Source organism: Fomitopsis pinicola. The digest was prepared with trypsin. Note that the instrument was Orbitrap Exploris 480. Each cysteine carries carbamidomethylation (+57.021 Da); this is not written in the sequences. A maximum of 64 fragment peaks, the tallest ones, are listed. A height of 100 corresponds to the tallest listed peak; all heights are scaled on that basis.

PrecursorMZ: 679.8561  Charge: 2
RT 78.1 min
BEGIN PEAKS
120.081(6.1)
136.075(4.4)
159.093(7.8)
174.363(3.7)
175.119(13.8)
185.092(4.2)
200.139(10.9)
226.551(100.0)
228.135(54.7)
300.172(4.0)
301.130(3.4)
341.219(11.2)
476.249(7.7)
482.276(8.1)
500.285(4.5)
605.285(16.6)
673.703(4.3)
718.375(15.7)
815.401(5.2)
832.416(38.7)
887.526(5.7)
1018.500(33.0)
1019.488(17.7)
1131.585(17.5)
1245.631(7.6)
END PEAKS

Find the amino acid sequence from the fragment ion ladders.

From precursor m/z 679.8561 and charge 2+, the neutral mass comes to 1357.698 Da.

From a start of water plus a proton (19.018), the y ions read from the C-terminal end:
y1 175.119: +156.101 = R
y ion 476.249: +301.130 = unidentified residues
y ion 605.285: +129.036 = E
y ion 718.375: +113.090 = L/I
y ion 832.416: +114.041 = N
y ion 1018.500: +186.084 = W
y ion 1131.585: +113.085 = L/I
y ion 1245.631: +114.046 = N
From: last y ion; to: whole peptide (MH+); difference: 113.07 = L/I

From a start of one proton (1.007), the b ions read from the N-terminal end:
b2 228.135: +227.128 = tentatively A + R, or L/I + N, or Q + V, order unknown
b3 341.219: +113.084 = L/I

That gives LNLWNLE<301.130>R; these steps do not settle the rest. I and L are not distinguished.

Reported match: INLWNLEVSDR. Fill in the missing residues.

Gap 301.130 -> VSD (301.127)
Its calculated mass is 1357.699 Da, and the precursor gives 1357.698.

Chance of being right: 0.99
Annotation: 175.119 (y1 +R) | 476.249 (y4 +VSD) | 605.285 (y5 +E) | 718.375 (y6 +L) | 832.416 (y7 +N) | 1018.500 (y8 +W) | 1131.585 (y9 +L) | 1245.631 (y10 +N) | 228.135 (b2 +IN) | 341.219 (b3 +L) | 815.401 (y7-17) | 200.139 (a2) | 300.172 (internal LW) | 301.130 (internal WN) | 159.093 (W immonium)